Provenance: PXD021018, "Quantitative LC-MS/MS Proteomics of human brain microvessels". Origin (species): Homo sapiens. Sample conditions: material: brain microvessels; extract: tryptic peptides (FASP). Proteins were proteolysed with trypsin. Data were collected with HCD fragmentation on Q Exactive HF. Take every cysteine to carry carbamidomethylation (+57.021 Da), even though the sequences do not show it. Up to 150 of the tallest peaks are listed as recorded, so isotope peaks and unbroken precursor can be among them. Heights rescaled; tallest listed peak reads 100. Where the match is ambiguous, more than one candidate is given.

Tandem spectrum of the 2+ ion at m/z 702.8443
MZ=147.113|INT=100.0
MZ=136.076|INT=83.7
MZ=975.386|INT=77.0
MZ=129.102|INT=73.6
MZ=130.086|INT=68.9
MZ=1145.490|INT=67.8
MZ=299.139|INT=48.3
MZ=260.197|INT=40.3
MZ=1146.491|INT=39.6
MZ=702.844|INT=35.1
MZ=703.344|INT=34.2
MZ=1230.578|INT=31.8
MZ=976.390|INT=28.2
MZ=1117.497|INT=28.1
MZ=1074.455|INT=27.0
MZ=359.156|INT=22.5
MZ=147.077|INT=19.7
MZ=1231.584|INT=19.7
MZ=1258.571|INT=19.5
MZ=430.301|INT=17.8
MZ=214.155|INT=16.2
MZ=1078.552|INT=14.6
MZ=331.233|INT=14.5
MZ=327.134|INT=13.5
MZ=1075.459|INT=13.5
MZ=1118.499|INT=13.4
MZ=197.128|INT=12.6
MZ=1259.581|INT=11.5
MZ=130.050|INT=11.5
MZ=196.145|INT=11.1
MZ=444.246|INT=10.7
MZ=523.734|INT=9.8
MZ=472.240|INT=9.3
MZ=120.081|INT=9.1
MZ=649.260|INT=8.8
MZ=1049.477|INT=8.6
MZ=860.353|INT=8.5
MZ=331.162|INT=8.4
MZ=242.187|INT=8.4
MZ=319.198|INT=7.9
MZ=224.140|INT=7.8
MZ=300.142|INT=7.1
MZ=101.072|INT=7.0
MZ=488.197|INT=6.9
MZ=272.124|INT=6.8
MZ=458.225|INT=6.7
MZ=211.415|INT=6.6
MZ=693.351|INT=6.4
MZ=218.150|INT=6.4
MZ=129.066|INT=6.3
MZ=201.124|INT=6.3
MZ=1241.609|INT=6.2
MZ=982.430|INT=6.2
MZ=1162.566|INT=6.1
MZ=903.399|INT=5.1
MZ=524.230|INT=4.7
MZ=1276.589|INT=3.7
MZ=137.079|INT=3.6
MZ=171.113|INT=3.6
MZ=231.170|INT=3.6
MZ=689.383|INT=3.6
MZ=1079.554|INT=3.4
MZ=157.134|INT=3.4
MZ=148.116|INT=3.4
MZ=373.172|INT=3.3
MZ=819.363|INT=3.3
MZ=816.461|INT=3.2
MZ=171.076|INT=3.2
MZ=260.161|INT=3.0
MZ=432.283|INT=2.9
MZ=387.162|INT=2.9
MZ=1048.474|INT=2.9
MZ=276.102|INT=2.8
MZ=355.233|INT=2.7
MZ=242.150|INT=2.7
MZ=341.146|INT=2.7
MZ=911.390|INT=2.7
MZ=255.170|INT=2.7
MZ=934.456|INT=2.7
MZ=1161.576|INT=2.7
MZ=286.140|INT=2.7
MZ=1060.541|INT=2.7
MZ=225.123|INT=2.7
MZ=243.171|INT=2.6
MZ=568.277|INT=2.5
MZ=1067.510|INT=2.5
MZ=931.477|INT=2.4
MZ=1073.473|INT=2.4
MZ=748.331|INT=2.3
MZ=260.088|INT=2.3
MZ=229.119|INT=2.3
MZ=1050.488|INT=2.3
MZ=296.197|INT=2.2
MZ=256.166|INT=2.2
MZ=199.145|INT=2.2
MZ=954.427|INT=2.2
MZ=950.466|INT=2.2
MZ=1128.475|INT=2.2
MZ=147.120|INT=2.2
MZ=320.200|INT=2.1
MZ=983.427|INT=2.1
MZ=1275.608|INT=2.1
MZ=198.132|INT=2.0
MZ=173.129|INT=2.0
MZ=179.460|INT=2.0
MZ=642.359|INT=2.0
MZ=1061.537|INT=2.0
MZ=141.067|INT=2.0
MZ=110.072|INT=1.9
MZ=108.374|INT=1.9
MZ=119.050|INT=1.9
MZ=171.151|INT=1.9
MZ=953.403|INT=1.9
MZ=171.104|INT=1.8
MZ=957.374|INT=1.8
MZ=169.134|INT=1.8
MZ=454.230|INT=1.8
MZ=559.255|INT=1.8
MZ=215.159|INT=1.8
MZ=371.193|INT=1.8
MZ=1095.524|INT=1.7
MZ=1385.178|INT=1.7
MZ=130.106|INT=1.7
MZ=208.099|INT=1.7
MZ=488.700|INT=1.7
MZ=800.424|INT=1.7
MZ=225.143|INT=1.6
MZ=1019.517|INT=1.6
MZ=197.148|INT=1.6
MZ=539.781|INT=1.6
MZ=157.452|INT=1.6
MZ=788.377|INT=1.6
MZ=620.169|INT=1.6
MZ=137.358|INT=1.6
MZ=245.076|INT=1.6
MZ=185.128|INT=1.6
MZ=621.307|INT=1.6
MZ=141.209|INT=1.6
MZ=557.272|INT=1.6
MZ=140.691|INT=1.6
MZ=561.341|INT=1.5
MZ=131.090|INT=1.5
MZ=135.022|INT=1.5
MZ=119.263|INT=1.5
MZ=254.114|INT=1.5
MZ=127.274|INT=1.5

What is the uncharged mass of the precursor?
1403.674 Da, where the mass equals 2 times (m/z − 1.00728).

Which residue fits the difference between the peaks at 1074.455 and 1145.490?
The step is 71.035; alanine (A) has residue mass 71.037 and matches it.

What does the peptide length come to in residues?
Residue count: 11.

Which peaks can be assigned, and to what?
147.113 y1, 260.197 y2, 331.233 y3, 430.301 y4, 816.461 y7, 931.477 y8, 1078.552 y9, 539.781 y9++, 1241.609 y10, 621.307 y10++, 327.134 b2, 373.172 b5++, 860.353 b6, 975.386 b7, 488.197 b7++, 1074.455 b8, 1145.490 b9, 1258.571 b10, 129.102 y1-H2O, 130.086 y1-NH3, 242.187 y2-H2O, 243.171 y2-NH3, 1060.541 y9-H2O, 957.374 b7-H2O, 1128.475 b9-NH3, 299.139 a2, 1117.497 a9, 1230.578 a10, 702.844 precursor++, 157.134 int AL-CO, 171.113 int VA, 185.128 int AL, 286.140 int DVA, 387.162 int DRD, 120.081 imm. F, 136.076 imm. Y, 130.106 y1-H2O iso1, 131.090 y1-NH3 iso1, 137.079 imm. Y iso1, 148.116 y1 iso1, 300.142 a2 iso1, 488.700 b7++ iso1, 703.344 precursor++ iso1, 976.390 b7 iso1, 1061.537 y9-H2O iso1, 1075.459 b8 iso1, 1079.554 y9 iso1, 1118.499 a9 iso1, 1146.491 b9 iso1, 1231.584 a10 iso1, 1259.581 b10 iso1

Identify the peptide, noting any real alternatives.
YYFDRDDVALK [firm, 99%]

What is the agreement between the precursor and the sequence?
Error +1.4 ppm vs. calculated m/z 702.8433.